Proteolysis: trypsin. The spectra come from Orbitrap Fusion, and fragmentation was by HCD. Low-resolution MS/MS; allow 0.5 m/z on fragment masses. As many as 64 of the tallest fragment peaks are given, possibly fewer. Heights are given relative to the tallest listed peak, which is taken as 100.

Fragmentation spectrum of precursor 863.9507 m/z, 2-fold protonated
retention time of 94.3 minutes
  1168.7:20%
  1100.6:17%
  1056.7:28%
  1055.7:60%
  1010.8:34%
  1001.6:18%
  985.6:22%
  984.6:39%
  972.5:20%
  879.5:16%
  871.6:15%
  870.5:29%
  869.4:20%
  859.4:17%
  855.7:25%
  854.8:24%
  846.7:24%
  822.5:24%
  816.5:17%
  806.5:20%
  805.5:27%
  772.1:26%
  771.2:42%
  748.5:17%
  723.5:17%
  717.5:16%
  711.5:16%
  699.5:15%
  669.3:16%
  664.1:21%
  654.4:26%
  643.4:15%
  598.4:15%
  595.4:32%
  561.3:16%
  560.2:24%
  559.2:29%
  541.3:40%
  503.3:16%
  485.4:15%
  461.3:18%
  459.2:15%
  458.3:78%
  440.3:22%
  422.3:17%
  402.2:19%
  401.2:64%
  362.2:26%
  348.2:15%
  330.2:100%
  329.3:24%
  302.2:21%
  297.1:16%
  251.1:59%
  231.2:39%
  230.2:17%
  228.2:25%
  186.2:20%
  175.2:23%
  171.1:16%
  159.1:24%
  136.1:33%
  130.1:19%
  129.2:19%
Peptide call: (+27.99)-AMVAGTLANFQHPTLK
Confidence: high, 85%
Chemical formula: C77H123N21O22S; Calculated monoisotopic mass: 1725.8872 Da; Mass error: -0.2 ppm
Marked peaks:
  1168.7:20% = y10
  1100.6:17% = ?
  1056.7:28% = y9 isotope
  1055.7:60% = y9
  1010.8:34% = ?
  1001.6:18% = ?
  985.6:22% = y8 isotope
  984.6:39% = y8
  972.5:20% = ?
  879.5:16% = ?
  871.6:15% = y7 isotope
  870.5:29% = y7
  869.4:20% = ?
  859.4:17% = ?
  855.7:25% = ?
  854.8:24% = ?
  846.7:24% = ?
  822.5:24% = ?
  816.5:17% = ?
  806.5:20% = ?
  805.5:27% = ?
  772.1:26% = ?
  771.2:42% = ?
  748.5:17% = ?
  723.5:17% = y6
  717.5:16% = ?
  711.5:16% = ?
  699.5:15% = y13 2+
  669.3:16% = ?
  664.1:21% = y12 2+
  654.4:26% = b7-H2O
  643.4:15% = ?
  598.4:15% = ?
  595.4:32% = y5
  561.3:16% = ?
  560.2:24% = ?
  559.2:29% = b6
  541.3:40% = b6-H2O
  503.3:16% = ?
  485.4:15% = ?
  461.3:18% = ?
  459.2:15% = ?
  458.3:78% = b5 or y4
  440.3:22% = y4-H2O or b5-H2O
  422.3:17% = ?
  402.2:19% = b4 isotope
  401.2:64% = b4
  362.2:26% = ?
  348.2:15% = ?
  330.2:100% = b3
  329.3:24% = ?
  302.2:21% = a3
  297.1:16% = ?
  251.1:59% = ?
  231.2:39% = b2
  230.2:17% = ?
  228.2:25% = ?
  186.2:20% = ?
  175.2:23% = ?
  171.1:16% = ?
  159.1:24% = ?
  136.1:33% = ?
  130.1:19% = ?
  129.2:19% = y1-H2O